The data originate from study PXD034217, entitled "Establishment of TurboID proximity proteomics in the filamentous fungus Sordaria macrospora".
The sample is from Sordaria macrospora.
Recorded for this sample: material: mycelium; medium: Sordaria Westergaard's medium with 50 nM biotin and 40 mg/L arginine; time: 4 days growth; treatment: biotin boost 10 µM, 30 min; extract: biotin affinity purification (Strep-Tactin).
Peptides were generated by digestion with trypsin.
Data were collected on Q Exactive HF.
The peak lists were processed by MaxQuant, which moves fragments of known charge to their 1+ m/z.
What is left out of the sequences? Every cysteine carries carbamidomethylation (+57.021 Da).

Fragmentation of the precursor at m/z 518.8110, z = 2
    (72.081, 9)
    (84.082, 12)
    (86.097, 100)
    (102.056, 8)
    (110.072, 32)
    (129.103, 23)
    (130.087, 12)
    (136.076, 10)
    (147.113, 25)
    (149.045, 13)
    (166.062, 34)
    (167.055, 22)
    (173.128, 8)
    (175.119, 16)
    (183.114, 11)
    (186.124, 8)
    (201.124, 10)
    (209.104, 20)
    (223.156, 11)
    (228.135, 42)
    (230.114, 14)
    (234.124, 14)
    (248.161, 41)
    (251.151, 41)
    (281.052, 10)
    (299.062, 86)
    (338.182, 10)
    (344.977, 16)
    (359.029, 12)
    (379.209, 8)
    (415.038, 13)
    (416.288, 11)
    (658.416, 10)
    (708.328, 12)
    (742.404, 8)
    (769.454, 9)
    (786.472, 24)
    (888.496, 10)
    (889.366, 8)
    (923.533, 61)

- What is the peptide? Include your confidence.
    IHQLEVGIK | high, 99%

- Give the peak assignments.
  72.08	immonium V
84.08	immonium K-NH3
86.10	immonium L/I
102.06	immonium E
110.07	immonium H
129.10	y(1)-H2O
130.09	y(1)-NH3
147.11	y(1)
223.16	a(2)
251.15	b(2)
379.21	b(3)
416.29	y(4)
658.42	y(6)
769.45	y(7)-NH3
786.47	y(7)
923.53	y(8)

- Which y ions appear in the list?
  y1, y4, y6, y7 and y8.

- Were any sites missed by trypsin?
  None were missed.

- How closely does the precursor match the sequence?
  Theoretical m/z = 518.8111, thus error = -0.2 ppm.

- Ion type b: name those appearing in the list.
  b2 and b3.